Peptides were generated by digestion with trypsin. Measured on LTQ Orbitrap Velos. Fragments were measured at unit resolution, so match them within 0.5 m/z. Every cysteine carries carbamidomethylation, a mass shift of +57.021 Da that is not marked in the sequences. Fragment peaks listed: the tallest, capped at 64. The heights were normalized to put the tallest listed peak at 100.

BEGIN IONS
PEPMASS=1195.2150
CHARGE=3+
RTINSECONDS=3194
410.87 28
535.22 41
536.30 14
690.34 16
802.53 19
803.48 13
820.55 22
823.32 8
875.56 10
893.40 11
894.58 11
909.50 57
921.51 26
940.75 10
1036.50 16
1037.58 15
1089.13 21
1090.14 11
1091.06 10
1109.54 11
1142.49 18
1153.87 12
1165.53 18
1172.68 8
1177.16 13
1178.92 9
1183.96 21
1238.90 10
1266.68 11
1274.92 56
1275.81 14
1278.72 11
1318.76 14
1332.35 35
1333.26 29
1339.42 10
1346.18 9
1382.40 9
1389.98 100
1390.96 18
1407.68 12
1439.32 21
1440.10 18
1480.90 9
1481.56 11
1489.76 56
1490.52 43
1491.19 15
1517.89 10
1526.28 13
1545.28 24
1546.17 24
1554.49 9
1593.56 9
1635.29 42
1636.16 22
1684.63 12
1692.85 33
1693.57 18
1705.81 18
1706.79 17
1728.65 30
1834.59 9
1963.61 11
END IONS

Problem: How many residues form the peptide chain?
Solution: 31 residues long.

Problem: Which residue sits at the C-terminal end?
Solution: That is arginine (R).

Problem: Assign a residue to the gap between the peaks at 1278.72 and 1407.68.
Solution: The interval measures 128.96 and matches glutamate (E), residue mass 129.04.

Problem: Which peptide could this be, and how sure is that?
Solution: KADYQTVDDEIEANIEEIEANEEDIGDGFRR 99%

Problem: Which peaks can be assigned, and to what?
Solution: 410.87 (y7++); 535.22 (y4); 536.30 (y4 isotope); 802.53 (y7-H2O); 803.48 (y7-H2O isotope); 820.55 (y7); 875.56 (y15++); 893.40 (a8); 921.51 (b8); 1036.50 (b9); 1089.13 (y19++); 1153.87 (y20++); 1165.53 (b10); 1274.92 (y22++); 1278.72 (b11); 1332.35 (y23++); 1389.98 (y24++); 1407.68 (b12); 1439.32 (b25++ or y25++); 1480.90 (y26-H2O++); 1489.76 (y26++); 1635.29 (y28++); 1692.85 (y29++); 1705.81 (b15); 1706.79 (b15 isotope); 1728.65 (y30++)

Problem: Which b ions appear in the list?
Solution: b8, b9, b10, b11, b12 and b15.